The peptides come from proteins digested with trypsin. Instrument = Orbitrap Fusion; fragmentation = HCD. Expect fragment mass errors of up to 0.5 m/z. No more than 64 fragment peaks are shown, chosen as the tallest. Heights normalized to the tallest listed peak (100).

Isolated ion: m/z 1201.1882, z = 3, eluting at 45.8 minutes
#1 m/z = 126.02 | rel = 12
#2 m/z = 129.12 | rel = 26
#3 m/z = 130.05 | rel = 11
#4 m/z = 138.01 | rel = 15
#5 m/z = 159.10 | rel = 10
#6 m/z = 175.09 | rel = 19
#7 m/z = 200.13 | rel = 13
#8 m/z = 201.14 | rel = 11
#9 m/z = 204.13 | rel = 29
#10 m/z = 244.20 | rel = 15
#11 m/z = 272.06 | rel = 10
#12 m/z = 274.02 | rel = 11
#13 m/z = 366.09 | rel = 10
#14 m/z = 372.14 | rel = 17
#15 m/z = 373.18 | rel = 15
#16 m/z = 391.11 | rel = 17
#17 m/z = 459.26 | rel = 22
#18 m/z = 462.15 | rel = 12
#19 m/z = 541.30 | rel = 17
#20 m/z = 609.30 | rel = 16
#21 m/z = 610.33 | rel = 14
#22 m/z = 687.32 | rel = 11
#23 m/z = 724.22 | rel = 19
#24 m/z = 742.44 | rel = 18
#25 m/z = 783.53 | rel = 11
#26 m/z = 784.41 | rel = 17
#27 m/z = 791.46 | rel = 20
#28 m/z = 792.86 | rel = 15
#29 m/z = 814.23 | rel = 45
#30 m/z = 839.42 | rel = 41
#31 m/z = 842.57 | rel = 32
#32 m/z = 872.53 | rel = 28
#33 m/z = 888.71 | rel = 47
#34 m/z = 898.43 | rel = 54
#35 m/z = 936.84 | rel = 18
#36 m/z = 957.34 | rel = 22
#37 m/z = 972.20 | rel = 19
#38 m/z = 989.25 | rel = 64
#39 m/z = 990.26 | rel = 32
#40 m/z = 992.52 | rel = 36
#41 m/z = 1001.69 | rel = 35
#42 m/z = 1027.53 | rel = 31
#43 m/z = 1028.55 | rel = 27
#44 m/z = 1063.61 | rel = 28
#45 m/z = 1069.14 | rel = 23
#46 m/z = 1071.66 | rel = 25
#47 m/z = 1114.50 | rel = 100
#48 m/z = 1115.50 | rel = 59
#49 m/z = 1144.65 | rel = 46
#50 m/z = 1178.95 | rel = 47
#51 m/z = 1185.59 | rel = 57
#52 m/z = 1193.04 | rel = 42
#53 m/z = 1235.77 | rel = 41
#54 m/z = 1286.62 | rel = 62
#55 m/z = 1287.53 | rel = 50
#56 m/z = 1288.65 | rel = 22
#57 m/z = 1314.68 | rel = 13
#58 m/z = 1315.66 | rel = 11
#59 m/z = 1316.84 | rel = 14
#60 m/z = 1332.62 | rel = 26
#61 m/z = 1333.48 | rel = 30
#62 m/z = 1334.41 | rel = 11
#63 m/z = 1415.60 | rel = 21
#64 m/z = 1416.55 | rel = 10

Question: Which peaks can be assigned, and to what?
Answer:
175.09 y1 +R
391.11 y3 +SE
462.15 y4 +A
609.30 y5 +F
898.43 y8 +SSD
1027.53 y9 +E
1114.50 y10 +S
1185.59 y11 +A
1286.62 y12 +T
1415.60 y13 +E
1144.65 y20++
244.20 b3 +TAA
372.14 b4 +K
459.26 b5 +S
784.41 b8 +PDL
1314.68 b13
936.84 b18++
1235.77 b23-H2O++
159.10 W immonium
1115.50 y10 M+1
1287.53 y12 M+1
1315.66 b13 M+1
1416.55 y13 M+1

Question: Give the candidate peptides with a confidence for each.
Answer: TAAKSPDLSNQNSDQANEEWETASESSDFASER, probability 0.99

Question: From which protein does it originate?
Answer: Protein PRRC2A (Prrc2a, Q7TSC1), residues 1298 to 1330.

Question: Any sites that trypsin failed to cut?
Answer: Missed sites: 1, after K4.

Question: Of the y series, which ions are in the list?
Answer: y1, y3, y4, y5, y8, y9, y10, y11, y12, y13 and y20.

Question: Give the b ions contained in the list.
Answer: b3, b4, b5, b8, b13 and b18.